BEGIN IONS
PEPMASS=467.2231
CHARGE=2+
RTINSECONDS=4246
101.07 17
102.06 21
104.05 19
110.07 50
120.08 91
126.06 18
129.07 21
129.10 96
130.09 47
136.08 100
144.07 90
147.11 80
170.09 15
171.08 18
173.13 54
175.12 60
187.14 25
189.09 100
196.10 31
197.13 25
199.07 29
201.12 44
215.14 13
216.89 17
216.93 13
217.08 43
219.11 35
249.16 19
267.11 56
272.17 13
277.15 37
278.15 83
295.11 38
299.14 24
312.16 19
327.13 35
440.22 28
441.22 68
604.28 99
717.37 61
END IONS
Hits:
- DTLYYMK, probability 99%
Mods: none
Elemental formula: C43H64N8O13S
Error: +0.3 ppm
Intensity explained: 62%
Backbone bonds with an ion: 5 of 6
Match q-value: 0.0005
From protein: Phosphatidylinositol 4-kinase alpha (PI4KA, P42356)
Location: 383-389
Protein's organism: Homo sapiens
Residues the ladder does not order: D1-T2
What each peak is: 147.11 y1, 278.15 y2, 441.22 y3, 604.28 y4, 717.37 y5, 217.08 b2, 129.10 y1-H2O, 130.09 y1-NH3, 199.07 b2-H2O, 312.16 b3-H2O, 189.09 a2, 187.14 int TL-CO, 197.13 int TL-H2O, 215.14 int TL, 249.16 int LY-CO, 277.15 int LY, 295.11 int YM, 299.14 int YY-CO, 327.13 int YY, 440.22 int LYY, 104.05 immonium M, 136.08 immonium Y

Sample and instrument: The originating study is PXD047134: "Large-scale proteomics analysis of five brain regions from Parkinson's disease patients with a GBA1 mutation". The sample is from Homo sapiens. Enzymatic digestion was performed using trypsin. MS/MS on Q Exactive HF, fragmentation by HCD.